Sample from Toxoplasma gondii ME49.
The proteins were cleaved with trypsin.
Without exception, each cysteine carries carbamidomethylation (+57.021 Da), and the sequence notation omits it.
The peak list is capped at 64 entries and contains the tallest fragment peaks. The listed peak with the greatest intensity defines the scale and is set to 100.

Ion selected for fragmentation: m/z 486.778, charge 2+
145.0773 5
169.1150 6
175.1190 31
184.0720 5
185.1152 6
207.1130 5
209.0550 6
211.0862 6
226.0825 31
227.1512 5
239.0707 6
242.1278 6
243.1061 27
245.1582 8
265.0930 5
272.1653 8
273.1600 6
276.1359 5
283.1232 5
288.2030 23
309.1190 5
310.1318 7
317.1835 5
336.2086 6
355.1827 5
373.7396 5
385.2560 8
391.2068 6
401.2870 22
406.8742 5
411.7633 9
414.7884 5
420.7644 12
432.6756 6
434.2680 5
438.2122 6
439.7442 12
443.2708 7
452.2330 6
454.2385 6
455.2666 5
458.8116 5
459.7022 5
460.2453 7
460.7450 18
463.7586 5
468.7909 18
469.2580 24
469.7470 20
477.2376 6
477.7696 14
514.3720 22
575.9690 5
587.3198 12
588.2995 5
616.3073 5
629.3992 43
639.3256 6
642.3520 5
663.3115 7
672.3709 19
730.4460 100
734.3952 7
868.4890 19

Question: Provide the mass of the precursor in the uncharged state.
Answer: First m/z − 1.00728, then × 2: 971.541 Da.

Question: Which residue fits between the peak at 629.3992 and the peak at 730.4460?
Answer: Spacing 101.0468 -> threonine (T), residue mass 101.0477.

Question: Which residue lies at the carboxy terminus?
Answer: The residue is arginine (R).

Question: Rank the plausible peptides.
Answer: {"NQTDLILR": "99%"}

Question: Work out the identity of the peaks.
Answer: y1 175.1190, b2-NH3 226.0825, b2 243.1061, y2 288.2030, y3 401.2870, prec-H2O++ 477.7696, y4 514.3720, y5 629.3992, y6 730.4460

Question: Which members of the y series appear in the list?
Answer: y1, y2, y3, y4, y5 and y6.

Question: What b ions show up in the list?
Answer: b2.